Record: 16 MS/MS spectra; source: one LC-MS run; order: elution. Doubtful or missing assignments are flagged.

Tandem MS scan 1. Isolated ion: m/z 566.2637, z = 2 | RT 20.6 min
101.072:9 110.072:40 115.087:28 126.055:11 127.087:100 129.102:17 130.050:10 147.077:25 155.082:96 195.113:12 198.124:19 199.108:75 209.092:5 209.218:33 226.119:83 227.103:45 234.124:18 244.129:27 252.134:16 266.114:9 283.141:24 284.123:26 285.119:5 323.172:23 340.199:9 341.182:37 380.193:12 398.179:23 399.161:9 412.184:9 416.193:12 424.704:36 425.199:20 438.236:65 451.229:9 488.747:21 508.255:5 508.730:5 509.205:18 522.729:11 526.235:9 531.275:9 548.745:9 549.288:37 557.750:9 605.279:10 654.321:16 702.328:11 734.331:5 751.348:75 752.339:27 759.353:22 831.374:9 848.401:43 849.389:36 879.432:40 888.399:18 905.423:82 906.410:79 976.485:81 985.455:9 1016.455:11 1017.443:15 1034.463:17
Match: PQGPPQ(+0.98)QGGHQ - 90%; alternatively PQGPPQQ(+0.98)GGHQ - 5%
Mass error: +2.1 ppm | Order not fixed by the main ion series: P5-Q6
Peak annotations (best match): imm(Q) 101.072, imm(H) 110.072, y1-NH3 130.050, y1 147.077, a2 198.124, b2-NH3 209.092, b2 226.119, int GPP 252.134, b3-NH3 266.114, b3 283.141, b4 380.193, y4 398.179, int PQ(+0.98)QG 412.184, y8++ 425.199, y5-NH3 509.205, y5 526.235, p-NH3++ 557.750, y7 752.339, b9-NH3 831.374, b9 848.401, y8 849.389, y9 906.410, b10 985.455, y10-NH3 1017.443, y10 1034.463

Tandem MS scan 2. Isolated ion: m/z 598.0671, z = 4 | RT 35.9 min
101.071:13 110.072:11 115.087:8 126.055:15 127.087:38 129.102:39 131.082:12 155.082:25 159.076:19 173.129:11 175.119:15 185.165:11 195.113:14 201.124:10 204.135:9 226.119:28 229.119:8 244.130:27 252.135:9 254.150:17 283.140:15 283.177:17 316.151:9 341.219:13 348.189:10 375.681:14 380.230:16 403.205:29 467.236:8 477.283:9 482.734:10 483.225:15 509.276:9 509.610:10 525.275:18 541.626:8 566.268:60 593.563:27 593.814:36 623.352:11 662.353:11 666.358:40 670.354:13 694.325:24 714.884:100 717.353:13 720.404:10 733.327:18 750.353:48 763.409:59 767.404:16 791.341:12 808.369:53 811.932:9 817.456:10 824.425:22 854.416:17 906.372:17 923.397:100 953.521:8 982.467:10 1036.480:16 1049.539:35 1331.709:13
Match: QGGNKPQGPPPPGKPQGPPPQGGSK - 90%
Mass error: +4.0 ppm | Order not fixed by the main ion series: Q1-P9, P12-K14, P15-Q16, P19-Q21, G22-K25
Peak annotations: a1 101.071, y1-H2O 129.102, int GPP 252.135, b6-NH3++ 283.140, int PGK 283.177, y4 348.189, b8-NH3++ 375.681, int PPGK 380.230, b5-H2O 467.236, int PPPGK 477.283, y16+++ 509.276, y16+++ isotope 509.610, y11++ 525.275, p-H2O++++ 593.563, p-NH3++++ 593.814, b14-NH3++ 662.353, y14++ 666.358, y7 670.354, y15++ 714.884, b8-NH3 750.353, y16++ 763.409, y8 767.404, b17++ 811.932, y9 824.425, y11 1049.539, y14 1331.709

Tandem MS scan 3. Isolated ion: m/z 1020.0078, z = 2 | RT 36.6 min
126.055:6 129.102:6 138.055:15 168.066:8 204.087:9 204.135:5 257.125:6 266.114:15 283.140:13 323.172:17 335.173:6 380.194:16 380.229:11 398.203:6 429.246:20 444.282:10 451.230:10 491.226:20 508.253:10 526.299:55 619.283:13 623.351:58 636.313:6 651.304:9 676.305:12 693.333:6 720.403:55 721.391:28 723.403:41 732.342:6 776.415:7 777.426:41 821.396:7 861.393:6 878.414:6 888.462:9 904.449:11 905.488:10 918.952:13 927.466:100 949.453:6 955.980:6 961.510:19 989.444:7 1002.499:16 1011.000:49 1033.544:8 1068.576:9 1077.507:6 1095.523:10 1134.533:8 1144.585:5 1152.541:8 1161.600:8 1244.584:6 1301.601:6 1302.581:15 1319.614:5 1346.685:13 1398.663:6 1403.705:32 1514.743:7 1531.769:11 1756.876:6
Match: QGPPQQGGQQQQGPPPPQGK - 99%
Mass error: +1.5 ppm | Order not fixed by the main ion series: G8-Q9, P17-Q18, G19-K20
Peak annotations: y1-H2O 129.102, y2 204.135, int QQ 257.125, b3-NH3 266.114, b3 283.140, int PPQ 323.172, b4 380.194, y4 429.246, int PPQQ 451.230, b5-NH3 491.226, b5 508.253, y5 526.299, b6-NH3 619.283, y6 623.351, b6 636.313, b7-NH3 676.305, b7 693.333, y7 720.403, b8-H2O 732.342, y8 777.426, b9-NH3 861.393, b9 878.414, y9-NH3 888.462, y9 905.488, y18-NH3++ 918.952, y18++ 927.466, y19++ 955.980, b10-NH3 989.444, p-H2O++ 1011.000, y10 1033.544, b11 1134.533, y11-NH3 1144.585, y11 1161.600, b12-H2O 1244.584, b13-H2O 1301.601, b13-NH3 1302.581, b13 1319.614, y13 1346.685, b14-H2O 1398.663, y14 1403.705, y15-NH3 1514.743, y15 1531.769, y17 1756.876

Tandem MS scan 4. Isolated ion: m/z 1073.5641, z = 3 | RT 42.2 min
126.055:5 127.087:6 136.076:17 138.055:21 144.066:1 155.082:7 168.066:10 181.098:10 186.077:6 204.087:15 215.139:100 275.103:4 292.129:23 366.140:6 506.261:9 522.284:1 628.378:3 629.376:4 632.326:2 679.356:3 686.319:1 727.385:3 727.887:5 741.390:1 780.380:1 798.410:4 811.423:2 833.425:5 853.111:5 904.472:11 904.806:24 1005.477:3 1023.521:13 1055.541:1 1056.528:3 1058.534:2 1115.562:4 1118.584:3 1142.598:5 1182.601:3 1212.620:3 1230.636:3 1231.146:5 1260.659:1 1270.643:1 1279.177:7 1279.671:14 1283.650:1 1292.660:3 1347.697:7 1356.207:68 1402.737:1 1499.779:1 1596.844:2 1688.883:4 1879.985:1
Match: PGKPQGPPPQGGNKPQGPPPPGKPQGPPAQGGSK - 90%
Mass error: -1.2 ppm | Order not fixed by the main ion series: P1-G2, K3-Q5, G6-P7, P9-N13, K14-G17, P20-K23, P24-Q25, P27-K34
Peak annotations: a2 127.087, b2 155.082, y8 741.390, y9 798.410, y11 1023.521, b13 1212.620, y26++ 1230.636, b26-NH3++ 1231.146, y27-NH3++ 1270.643, y27++ 1279.177, b27-NH3++ 1279.671, y29-NH3++ 1347.697, y29++ 1356.207, y15 1402.737, y16 1499.779, y17 1596.844

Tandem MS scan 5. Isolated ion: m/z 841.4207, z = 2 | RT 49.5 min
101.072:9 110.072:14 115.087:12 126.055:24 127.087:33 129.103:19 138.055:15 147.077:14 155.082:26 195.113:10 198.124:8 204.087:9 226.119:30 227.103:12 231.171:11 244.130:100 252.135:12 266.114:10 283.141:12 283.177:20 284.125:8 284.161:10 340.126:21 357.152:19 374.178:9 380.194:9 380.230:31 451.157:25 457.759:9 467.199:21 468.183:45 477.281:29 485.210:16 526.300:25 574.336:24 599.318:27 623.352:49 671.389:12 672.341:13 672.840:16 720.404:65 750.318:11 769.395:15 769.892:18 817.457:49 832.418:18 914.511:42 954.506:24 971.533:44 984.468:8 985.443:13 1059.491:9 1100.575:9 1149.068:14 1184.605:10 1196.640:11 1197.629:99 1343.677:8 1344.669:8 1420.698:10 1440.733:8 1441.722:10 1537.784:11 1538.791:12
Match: (+43.01)-TPPQRPPPQGGPGQPQ - 90%
Mass error: -3.8 ppm | Order not fixed by the main ion series: Q4-Q14
Peak annotations: imm(Q) 101.072, y1 147.077, y2-H2O 226.119, y2-NH3 227.103, y2 244.130, y13++ 672.341, y13++ isotope 672.840, y15++ 769.395, y15++ isotope 769.892, p-H2O++ 832.418, y13 1343.677, b14-H2O 1420.698, y14 1440.733, y15 1537.784, y15 isotope 1538.791

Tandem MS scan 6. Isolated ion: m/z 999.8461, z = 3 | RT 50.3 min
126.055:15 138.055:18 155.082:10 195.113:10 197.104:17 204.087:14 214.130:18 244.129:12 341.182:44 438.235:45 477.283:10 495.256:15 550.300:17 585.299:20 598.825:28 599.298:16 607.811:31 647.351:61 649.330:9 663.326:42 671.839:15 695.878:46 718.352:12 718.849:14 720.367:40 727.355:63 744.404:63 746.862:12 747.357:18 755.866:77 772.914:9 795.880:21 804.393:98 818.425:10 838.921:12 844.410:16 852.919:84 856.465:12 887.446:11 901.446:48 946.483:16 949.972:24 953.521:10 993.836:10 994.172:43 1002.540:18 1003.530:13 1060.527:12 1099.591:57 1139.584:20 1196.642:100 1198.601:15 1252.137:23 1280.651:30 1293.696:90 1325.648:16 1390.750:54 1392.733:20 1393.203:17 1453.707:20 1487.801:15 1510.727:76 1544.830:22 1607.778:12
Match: GRPQGPPQQGGHQQGPPPPPPGKPQGPPPQ - 99%
Mass error: +1.6 ppm | Order not fixed by the main ion series: G1-R2, P3-Q8, P21-K23, P24-Q25, P29-Q30
Peak annotations: int GP 155.082, int PP 195.113, b2-NH3 197.104, b2 214.130, y2 244.129, y3 341.182, y4 438.235, int PPPGK 477.283, y5 495.256, y11++ 550.300, y12++ 598.825, b12++ 599.298, y13++ 647.351, b13++ 663.326, y14++ 695.878, b14-H2O++ 718.352, b14-NH3++ 718.849, y7 720.367, b14++ 727.355, y15++ 744.404, b15-H2O++ 746.862, b15-NH3++ 747.357, b15++ 755.866, y16++ 772.914, b16-NH3++ 795.880, b16++ 804.393, b8 818.425, b17-NH3++ 844.410, b17++ 852.919, b18++ 901.446, b9 946.483, b19++ 949.972, p-H2O+++ 993.836, p-NH3+++ 994.172, y10 1002.540, b11 1060.527, y11 1099.591, b23++ 1139.584, y12 1196.642, b25++ 1252.137, b26++ 1280.651, y13 1293.696, b13 1325.648, y14 1390.750, b14 1453.707, y15 1487.801, b15 1510.727, y16 1544.830, b16 1607.778

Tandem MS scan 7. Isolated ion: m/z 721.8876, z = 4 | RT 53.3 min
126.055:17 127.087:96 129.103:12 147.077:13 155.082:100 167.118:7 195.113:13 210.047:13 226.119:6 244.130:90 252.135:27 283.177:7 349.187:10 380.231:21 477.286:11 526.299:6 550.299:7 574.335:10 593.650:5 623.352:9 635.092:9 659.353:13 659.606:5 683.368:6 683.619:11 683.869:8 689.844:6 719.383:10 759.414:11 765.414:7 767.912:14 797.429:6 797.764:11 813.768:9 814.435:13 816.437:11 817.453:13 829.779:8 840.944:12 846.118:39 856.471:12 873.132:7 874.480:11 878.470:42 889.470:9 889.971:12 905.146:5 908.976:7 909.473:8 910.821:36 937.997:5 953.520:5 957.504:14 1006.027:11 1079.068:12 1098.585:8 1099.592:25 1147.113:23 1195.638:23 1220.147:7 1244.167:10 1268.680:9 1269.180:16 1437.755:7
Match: GPPPPGQPKNGGQPPPGQPKGPPPPPGQPK - 90%
Mass error: +2.4 ppm | Order not fixed by the main ion series: G1-P2, G6-K9, N10-K20, G21-P22, P26-K30
Peak annotations: a2 127.087, y1-H2O 129.103, b2 155.082, int PP-CO 167.118, int PP 195.113, int QP 226.119, b3 252.135, int PKG 283.177, b4 349.187, int PKGP 380.231, int PKGPP 477.286, y5 526.299, int PKGPPP 574.335, y6 623.352, y28++++ 683.368, y28++++ isotope 683.619, y28++++ 2nd isotope 683.869, y25+++ 813.768, y8 817.453, y26+++ 846.118, b9 856.471, y27+++ 878.470, y28+++ 910.821, b20++ 957.504, y25++ 1220.147, y26++ 1268.680, y26++ isotope 1269.180

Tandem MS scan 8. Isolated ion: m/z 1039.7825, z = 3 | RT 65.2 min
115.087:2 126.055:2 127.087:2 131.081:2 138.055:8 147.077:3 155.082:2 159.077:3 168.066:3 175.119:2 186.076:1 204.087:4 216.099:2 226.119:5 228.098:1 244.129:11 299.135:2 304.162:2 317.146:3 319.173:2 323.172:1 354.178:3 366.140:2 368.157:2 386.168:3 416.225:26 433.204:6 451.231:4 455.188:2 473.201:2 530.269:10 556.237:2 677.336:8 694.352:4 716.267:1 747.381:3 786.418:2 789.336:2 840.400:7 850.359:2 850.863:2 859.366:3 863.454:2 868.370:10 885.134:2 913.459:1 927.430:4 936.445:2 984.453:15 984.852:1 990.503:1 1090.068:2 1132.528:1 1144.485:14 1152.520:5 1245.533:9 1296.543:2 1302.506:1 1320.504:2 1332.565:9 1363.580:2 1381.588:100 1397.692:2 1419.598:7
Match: VDAVINHMC(+57.02)GN(+0.98)AVSAGTSSTC(+57.02)GSYFNPGSR - 40%; alternatively VDAVIN(+0.98)HMC(+57.02)GNAVSAGTSSTC(+57.02)GSYFNPGSR - 40%; alternatively VDAVINHMC(+57.02)GNAVSAGTSSTC(+57.02)GSYFNPGSR isolated at M+1 - 10%
Peak annotations (best match): y1 175.119, int SAG 216.099, int SAGT 317.146, y3 319.173, y4 416.225, y5 530.269, y6 677.336, y15++ 789.336, y7 840.400, y17-H2O++ 859.366, y17++ 868.370, y8 927.430, y9 984.453, y10 1144.485, y11 1245.533, y12 1332.565, y13 1419.598

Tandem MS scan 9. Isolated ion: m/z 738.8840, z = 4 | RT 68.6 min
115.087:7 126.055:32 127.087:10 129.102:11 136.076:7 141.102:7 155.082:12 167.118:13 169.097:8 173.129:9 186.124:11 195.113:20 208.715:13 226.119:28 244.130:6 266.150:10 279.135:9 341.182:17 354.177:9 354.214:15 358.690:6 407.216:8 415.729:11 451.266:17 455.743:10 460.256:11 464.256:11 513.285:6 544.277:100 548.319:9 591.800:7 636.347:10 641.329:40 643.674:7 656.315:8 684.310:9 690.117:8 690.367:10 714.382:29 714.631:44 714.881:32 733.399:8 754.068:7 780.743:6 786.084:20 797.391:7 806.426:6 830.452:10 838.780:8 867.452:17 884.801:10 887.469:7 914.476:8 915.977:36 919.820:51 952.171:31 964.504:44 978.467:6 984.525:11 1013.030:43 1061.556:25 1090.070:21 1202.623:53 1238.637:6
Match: PPPAGKPQGPPPPPQGGRPHRPPQGQPPQ isolated at M+1 - 90%
Order not fixed by the main ion series: A4-K6, P7-Q8, P14-R18, P19-Q26, P28-Q29
Peak annotations: int GP-CO 127.087, int PA-CO 141.102, int GP 155.082, a2 167.118, int PA 169.097, int GK 186.124, b2 195.113, y2-H2O 226.119, y2 244.130, b6-NH3++ 266.150, y3 341.182, int KPQ 354.214, b9-NH3++ 407.216, b9++ 415.729, int PPAGK 451.266, b10-NH3++ 455.743, b10++ 464.256, b6 548.319, y27++++ 690.117, y27++++ isotope 690.367, y28++++ 714.382, y28++++ isotope 714.631, y28++++ 2nd isotope 714.881, b9 830.452, y16++ 867.452, y26+++ 887.469, y17++ 915.977, y27+++ 919.820, y28+++ 952.171, y18++ 964.504, p+++ 984.525, y19++ 1013.030, y20++ 1061.556, y21++ 1090.070, y23++ 1202.623, y11 1238.637

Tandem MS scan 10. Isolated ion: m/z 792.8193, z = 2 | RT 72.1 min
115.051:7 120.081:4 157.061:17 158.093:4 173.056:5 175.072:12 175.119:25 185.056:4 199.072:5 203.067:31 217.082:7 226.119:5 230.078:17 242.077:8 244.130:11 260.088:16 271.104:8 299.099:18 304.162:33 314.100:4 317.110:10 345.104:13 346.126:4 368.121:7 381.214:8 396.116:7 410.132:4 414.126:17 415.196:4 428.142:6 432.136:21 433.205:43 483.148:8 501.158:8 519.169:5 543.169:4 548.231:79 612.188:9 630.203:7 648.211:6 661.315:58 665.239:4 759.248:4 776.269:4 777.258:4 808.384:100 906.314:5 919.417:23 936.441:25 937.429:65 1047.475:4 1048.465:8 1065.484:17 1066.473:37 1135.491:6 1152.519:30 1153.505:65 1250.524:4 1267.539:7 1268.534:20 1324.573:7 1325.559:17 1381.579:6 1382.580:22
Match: SDGGDSEQ(+0.98)FIDEER - 85%; alternatively SDGGDSEQ(+0.98)FLDEER - 15%
Mass error: +1.1 ppm | Order not fixed by the main ion series: S1-D2
Peak annotations (best match): int GG 115.051, imm(F) 120.081, y1-NH3 158.093, int DG 173.056, a2 175.072, y1 175.119, b2-H2O 185.056, int SE-H2O 199.072, b2 203.067, int SE 217.082, int DGG 230.078, b3-H2O 242.077, b3 260.088, b4-H2O 299.099, y2 304.162, b4 317.110, int DGGD 345.104, int SEQ(+0.98) 346.126, b5-H2O 414.126, y3-H2O 415.196, b5 432.136, y3 433.205, b6-H2O 501.158, b6 519.169, y4 548.231, b7-H2O 630.203, b7 648.211, y5 661.315, b8-H2O 759.248, b8 777.258, y6 808.384, b9-H2O 906.314, y7-H2O 919.417, y7 937.429, y8-H2O 1048.465, y8 1066.473, y9-H2O 1135.491, y9 1153.505, y10-H2O 1250.524, y10 1268.534, y11 1325.559, y12 1382.580

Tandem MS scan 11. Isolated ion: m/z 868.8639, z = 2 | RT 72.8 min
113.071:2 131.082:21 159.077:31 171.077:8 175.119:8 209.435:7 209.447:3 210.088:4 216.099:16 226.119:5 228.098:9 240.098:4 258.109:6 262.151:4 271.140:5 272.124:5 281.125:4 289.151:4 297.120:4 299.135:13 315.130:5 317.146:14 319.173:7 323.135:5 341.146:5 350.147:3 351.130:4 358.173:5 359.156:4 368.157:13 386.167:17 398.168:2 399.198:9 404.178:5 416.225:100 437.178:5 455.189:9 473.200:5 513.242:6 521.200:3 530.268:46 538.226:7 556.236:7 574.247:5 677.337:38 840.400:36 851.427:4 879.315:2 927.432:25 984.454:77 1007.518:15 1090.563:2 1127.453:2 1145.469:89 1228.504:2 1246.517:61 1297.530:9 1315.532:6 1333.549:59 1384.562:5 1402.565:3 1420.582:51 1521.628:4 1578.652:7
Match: SAGTSSTC(+57.02)GSYFN(+0.98)PGSR - 99%
Mass error: +1.4 ppm | Order not fixed by the main ion series: S1-A2, C8-N13
Peak annotations: a2 131.082, b2 159.077, y1 175.119, b3 216.099, y2 262.151, a4 289.151, b4-H2O 299.135, b4 317.146, y3 319.173, b5-H2O 386.167, y4-NH3 399.198, b5 404.178, y4 416.225, b6-H2O 473.200, y5-H2O 513.242, b7-H2O 574.247, y10-H2O 1127.453, y10 1145.469, y11-H2O 1228.504, y11 1246.517, y12-H2O 1315.532, y12 1333.549, y13-H2O 1402.565, y13 1420.582, y14 1521.628, y15 1578.652

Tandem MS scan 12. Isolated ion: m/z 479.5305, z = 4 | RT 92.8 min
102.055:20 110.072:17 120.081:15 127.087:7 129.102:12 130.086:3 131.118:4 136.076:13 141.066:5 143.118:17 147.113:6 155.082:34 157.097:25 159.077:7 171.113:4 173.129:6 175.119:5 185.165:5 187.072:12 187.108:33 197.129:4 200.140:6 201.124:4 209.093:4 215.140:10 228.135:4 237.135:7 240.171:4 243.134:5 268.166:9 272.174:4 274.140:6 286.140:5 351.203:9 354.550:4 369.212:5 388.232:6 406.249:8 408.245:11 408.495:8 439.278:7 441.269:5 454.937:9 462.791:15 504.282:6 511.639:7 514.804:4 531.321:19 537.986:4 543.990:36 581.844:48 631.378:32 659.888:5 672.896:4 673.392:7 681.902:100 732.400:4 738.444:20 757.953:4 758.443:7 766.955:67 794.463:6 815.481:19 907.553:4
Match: VGEPGITVTHLAVNRVPR - 99%
Mass error: +6.8 ppm | Order not fixed by the main ion series: V1-G2, A12-V16
Peak annotations: imm(E) 102.055, imm(H) 110.072, int PG-CO 127.087, a2 129.102, int GI-CO 143.118, int PG 155.082, b2 157.097, int GE-CO 159.077, int GI 171.113, int TV-CO 173.129, y1 175.119, int GE 187.072, int VP 197.129, int TV 201.124, int IT 215.140, int PGI 268.166, y2 272.174, b3 286.140, y9+++ 354.550, int PGIT 369.212, y10+++ 388.232, y7++ 406.249, y15++++ 408.245, y15++++ isotope 408.495, y12+++ 454.937, y8++ 462.791, y14+++ 511.639, y9++ 531.321, y15+++ 543.990, y10++ 581.844, y11++ 631.378, y12-H2O++ 672.896, y12-NH3++ 673.392, y12++ 681.902, y13++ 738.444, y14-H2O++ 757.953, y14-NH3++ 758.443, y14++ 766.955, y7-NH3 794.463, y15++ 815.481, y8-NH3 907.553

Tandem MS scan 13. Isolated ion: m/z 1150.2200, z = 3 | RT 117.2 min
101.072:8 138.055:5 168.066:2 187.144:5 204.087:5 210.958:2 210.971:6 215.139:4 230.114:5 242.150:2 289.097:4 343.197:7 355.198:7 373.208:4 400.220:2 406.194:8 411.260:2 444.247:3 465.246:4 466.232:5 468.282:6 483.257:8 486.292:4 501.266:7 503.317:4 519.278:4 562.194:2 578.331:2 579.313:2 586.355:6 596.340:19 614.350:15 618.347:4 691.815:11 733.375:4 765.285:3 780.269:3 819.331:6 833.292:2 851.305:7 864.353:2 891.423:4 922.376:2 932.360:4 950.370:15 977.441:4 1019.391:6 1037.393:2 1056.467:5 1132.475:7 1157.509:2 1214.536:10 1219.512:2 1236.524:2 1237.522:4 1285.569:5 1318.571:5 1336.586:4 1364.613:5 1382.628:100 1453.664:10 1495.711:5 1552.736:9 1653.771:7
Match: IVFNN(+0.98)DDWTFSLTLQTGLPAGTYC(+57.02)DVISGDK - 45%; alternatively IVFN(+0.98)NDDWTFSLTLQTGLPAGTYC(+57.02)DVISGDK - 40%; alternatively IVFNNDDWTFSLTLQTGLPAGTYC(+57.02)DVISGDK isolated at M+1 - 5%
Peak annotations (best match): imm(Q) 101.072, int LT-CO 187.144, int LT 215.139, int QT 230.114, int LQ 242.150, int TLQ 343.197, int LQTG 400.220, y4 406.194, int TLQT 444.247, y5-H2O 501.266, y5 519.278, y6 618.347, y13++ 691.815, y7 733.375, y17++ 891.423, y9 1056.467, y10 1157.509, y11 1214.536, b10-NH3 1236.524, y12 1285.569, y13-H2O 1364.613, y13 1382.628, b12 1453.664, y14 1495.711, y15 1552.736, y16 1653.771

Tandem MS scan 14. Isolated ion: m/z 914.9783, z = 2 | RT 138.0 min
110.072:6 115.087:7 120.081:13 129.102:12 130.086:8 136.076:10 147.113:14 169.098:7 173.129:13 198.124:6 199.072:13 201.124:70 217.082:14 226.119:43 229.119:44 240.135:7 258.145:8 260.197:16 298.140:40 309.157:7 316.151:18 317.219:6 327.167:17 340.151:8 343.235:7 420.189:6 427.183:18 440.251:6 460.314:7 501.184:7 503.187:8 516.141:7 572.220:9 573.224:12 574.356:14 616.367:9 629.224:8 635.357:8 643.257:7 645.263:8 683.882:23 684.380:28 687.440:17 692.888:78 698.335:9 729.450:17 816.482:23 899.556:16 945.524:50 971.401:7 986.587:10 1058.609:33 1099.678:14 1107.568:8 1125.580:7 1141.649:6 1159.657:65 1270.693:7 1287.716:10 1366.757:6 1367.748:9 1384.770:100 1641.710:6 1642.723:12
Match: DLSQ(+0.98)PQTLEELNTVLK - 85%
Mass error: -2.5 ppm | Order not fixed by the main ion series: D1-L2, T13-V14
Peak annotations: y1-H2O 129.102, y1-NH3 130.086, y1 147.113, int PQ-CO 198.124, int SQ(+0.98)-H2O 199.072, a2 201.124, int SQ(+0.98) 217.082, int PQ 226.119, b2 229.119, y2 260.197, b3-H2O 298.140, int PQT-H2O 309.157, b3 316.151, int PQT 327.167, b4-H2O 427.183, int PQTL 440.251, y4 460.314, y5 574.356, y11-H2O++ 635.357, y12-H2O++ 683.882, y12-NH3++ 684.380, y6 687.440, y12++ 692.888, int PQTLEE 698.335, y7 816.482, y8 945.524, y9 1058.609, y10-H2O 1141.649, y10 1159.657, y11-NH3 1270.693, y11 1287.716, y12-H2O 1366.757, y12-NH3 1367.748, y12 1384.770

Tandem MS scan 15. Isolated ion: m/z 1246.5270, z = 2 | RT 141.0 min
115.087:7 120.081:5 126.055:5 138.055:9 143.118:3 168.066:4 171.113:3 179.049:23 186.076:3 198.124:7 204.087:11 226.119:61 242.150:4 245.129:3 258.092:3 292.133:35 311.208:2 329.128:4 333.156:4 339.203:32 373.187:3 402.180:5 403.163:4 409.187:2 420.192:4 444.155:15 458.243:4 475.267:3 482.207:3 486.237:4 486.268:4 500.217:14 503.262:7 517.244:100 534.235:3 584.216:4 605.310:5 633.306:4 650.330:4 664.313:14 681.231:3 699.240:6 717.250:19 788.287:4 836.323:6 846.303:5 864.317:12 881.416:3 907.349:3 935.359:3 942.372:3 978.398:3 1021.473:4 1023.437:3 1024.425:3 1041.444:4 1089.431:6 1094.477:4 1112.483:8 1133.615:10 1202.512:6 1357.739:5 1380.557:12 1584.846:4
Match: AVANFFSGSC(+57.02)APC(+57.02)ADGTDFPQLC(+57.02) - 99%
Mass error: +6.1 ppm | Order not fixed by the main ion series: A1-V2, N4-F5, S7-S9, P12-D18
Peak annotations: imm(F) 120.081, a2 143.118, b2 171.113, y1 179.049, int PQ-CO 198.124, int PQ 226.119, b3 242.150, int FP 245.129, int PC(+57.02) 258.092, y2 292.133, int C(+57.02)AP 329.128, int ANF 333.156, int PQL 339.203, int FPQ 373.187, y3-H2O 402.180, y3-NH3 403.163, int NFF 409.187, y3 420.192, int PC(+57.02)AD 444.155, a5 475.267, b5-NH3 486.237, int FPQL 486.268, y4-NH3 500.217, b5 503.262, y4 517.244, b6-NH3 633.306, b6 650.330, y5 664.313, b9 881.416, b10-H2O 1023.437, b10-NH3 1024.425, b10 1041.444, b11-H2O 1094.477, b11 1112.483, y12 1380.557

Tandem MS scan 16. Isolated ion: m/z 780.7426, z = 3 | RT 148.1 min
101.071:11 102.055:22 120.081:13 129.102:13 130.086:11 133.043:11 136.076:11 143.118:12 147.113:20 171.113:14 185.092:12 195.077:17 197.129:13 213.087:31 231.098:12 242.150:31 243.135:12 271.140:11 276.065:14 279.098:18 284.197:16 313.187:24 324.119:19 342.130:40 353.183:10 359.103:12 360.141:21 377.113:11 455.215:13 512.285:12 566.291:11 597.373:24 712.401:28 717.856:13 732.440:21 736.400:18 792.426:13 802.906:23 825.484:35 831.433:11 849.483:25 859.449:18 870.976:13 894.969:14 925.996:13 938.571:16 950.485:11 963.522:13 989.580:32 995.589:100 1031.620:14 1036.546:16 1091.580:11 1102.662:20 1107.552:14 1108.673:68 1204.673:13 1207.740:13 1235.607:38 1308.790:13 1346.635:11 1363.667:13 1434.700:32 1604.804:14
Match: ETELQGVC(+57.02)DTVLGLLDSHLIK - 99%
Mass error: +0.7 ppm | Order not fixed by the main ion series: E1-T2, L4-V7, C8-D9, S17-I20
Peak annotations: imm(Q) 101.071, a1 102.055, y1-H2O 129.102, y1-NH3 130.086, imm(C(cam)) 133.043, int LG-CO 143.118, y1 147.113, int LG 171.113, b2-H2O 213.087, b2 231.098, int LQ 242.150, int EL 243.135, int C(+57.02)D 276.065, int LGL 284.197, b3-H2O 342.130, int C(+57.02)DT-H2O 359.103, b3 360.141, int C(+57.02)DT 377.113, b4-H2O 455.215, y5 597.373, y6 712.401, y14++ 792.426, y7 825.484, y17-NH3++ 925.996, y8 938.571, y9 995.589, y10 1108.673, y11 1207.740, y12 1308.790

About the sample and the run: Derived from Homo sapiens. Recorded for this sample: material: stimulated saliva; extract: LysC and trypsin digest; method: nano-LC C18 reversed phase, Q Exactive HF, top12 DDA HCD. Fragmentation = HCD.